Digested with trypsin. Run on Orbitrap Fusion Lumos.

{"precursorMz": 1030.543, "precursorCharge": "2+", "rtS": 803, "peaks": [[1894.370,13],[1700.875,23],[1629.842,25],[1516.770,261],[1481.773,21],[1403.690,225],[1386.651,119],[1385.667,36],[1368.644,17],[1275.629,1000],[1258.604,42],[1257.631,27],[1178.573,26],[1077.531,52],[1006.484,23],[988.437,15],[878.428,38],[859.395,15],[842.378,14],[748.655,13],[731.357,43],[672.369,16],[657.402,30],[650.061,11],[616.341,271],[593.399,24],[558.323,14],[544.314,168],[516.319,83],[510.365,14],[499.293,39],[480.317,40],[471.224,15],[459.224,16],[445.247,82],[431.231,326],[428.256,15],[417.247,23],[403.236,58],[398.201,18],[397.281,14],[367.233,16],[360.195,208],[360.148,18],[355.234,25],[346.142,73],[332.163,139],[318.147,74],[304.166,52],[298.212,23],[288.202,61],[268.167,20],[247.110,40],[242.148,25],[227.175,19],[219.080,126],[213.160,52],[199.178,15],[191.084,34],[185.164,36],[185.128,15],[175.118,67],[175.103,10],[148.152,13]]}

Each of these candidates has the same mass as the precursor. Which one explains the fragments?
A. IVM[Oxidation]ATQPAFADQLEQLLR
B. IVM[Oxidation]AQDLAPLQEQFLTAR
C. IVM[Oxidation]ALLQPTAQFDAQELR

Option C, IVM[Oxidation]ALLQPTAQFDAQELR. Match counts for b and y ions: 7 for A, 6 for B and 19 for C.

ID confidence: very strong
Interpreted peaks:
mz,ion
175.12,y1
185.13,internal AL
185.16,a2
191.08,internal M[Oxidation]A-CO
199.18,internal LL-CO
213.16,b2
219.08,internal M[Oxidation]A
227.18,internal LL
242.15,internal LQ
247.11,internal VM[Oxidation]
288.20,y2
298.21,internal ALL
318.15,internal VM[Oxidation]A
332.16,internal M[Oxidation]AL
355.23,internal LLQ
360.20,b3
367.23,b4-CH4SO
398.20,internal QPTA
403.24,a4
417.25,y3
431.23,b4
445.25,internal M[Oxidation]ALL
480.32,b5-CH4SO
516.32,a5
544.31,b5
593.40,b6-CH4SO
616.34,y5
657.40,b6
731.36,y6
878.43,y7
1006.48,y8
1077.53,y9
1178.57,y10
1257.63,y11-H2O
1258.60,y11-NH3
1275.63,y11
1385.67,y12-H2O
1386.65,y12-NH3
1403.69,y12
1516.77,y13
1629.84,y14
1700.88,y15